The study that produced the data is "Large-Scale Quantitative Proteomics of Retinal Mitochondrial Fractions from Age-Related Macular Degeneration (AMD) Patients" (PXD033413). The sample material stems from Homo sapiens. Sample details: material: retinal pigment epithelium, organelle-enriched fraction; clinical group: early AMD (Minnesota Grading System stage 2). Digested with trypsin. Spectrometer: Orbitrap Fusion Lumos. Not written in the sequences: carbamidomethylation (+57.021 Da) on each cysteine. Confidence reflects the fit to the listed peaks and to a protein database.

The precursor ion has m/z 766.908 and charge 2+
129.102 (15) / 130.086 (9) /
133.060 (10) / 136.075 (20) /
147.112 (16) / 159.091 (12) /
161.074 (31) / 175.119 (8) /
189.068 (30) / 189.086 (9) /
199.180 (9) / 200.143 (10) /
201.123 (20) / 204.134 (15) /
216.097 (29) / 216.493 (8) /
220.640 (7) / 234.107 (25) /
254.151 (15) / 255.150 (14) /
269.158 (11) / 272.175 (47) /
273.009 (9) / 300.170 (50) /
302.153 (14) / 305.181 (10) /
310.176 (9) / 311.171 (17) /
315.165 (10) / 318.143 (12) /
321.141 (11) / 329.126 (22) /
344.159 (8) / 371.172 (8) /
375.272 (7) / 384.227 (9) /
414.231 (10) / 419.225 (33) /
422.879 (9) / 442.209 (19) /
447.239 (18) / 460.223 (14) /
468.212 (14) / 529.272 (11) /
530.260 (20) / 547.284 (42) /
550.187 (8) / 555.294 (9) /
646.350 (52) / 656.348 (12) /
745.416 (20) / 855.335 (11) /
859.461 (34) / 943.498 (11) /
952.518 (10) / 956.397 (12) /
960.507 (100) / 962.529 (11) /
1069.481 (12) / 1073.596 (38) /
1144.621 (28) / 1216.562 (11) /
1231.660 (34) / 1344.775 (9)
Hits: {"GMLSAITNVVQNTGK": 0.99}
Mods: none
Calculated monoisotopic mass: 1531.8028 Da
Share of listed intensity explained: 59%
Cleavages seen: 13 of 14
Protein match: Protein NOXP20 (FAM114A1, Q8IWE2)
Protein's organism: Homo sapiens
Precursor neutral mass: 1531.801 Da
Ion assignments: 129.102 y1-H2O+; 130.086 y1-NH3+; 147.112 y1+; 161.074 a2+; 189.068 b2+; 201.123 LS internal; 204.134 y2+; 216.097 TN internal; 302.153 b3+; 305.181 y3+; 315.165 TNV internal; 371.172 b4-H2O+; 414.231 TNVV internal; 419.225 y4+; 442.209 b5-H2O+; 460.223 b5+; 529.272 y5-H2O+; 530.260 y5-NH3+; 547.284 y5+; 555.294 b6-H2O+; 646.350 y6+; 656.348 b7-H2O+; 745.416 y7+; 859.461 y8+; 943.498 y9-NH3+; 960.507 y9+; 1073.596 y10+; 1144.621 y11+; 1231.660 y12+